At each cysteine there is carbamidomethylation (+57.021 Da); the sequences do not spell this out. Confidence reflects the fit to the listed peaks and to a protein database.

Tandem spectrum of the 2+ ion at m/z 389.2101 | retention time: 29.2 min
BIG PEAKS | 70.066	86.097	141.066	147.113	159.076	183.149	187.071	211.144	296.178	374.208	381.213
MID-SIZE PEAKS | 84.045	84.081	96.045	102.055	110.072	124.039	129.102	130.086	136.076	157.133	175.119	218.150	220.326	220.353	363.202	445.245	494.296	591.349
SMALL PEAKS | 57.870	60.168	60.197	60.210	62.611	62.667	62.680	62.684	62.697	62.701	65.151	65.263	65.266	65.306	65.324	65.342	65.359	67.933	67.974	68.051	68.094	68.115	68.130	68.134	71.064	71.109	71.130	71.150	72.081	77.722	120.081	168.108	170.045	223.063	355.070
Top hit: GEPIYAK [confident, 99%]
Modifications: none | Theoretical neutral mass: 776.4069 Da | Intensity explained: 74% | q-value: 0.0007 | Protein match: Catalase (Cat, P17336) | Location: 225-231 | Protein's organism: Drosophila melanogaster | Precursor neutral mass: 776.406 Da
Assignments: {"147.113": "y1", "218.150": "y2", "381.213": "y3", "494.296": "y4", "591.349": "y5", "296.178": "y5++", "187.071": "b2", "129.102": "y1-H2O", "130.086": "y1-NH3", "363.202": "y3-H2O", "159.076": "a2", "183.149": "int. PI-CO", "211.144": "int. PI", "374.208": "int. PIY", "445.245": "int. PIYA", "70.066": "imm. P", "84.045": "imm. E-H2O", "84.081": "imm. K-NH3", "86.097": "imm. L/I", "102.055": "imm. E", "136.076": "imm. Y"}

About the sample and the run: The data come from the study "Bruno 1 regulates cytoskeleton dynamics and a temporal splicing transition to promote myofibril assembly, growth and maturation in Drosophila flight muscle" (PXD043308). The analysed material came from Drosophila melanogaster. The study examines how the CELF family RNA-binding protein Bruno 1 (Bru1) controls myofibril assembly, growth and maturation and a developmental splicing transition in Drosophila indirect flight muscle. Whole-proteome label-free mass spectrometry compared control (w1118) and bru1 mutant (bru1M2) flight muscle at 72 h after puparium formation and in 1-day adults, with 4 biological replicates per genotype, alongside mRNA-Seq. Conditions of this sample: material: flight muscle. Protein cleavage by trypsin. Acquisition details: instrument Q Exactive HF, fragmentation HCD.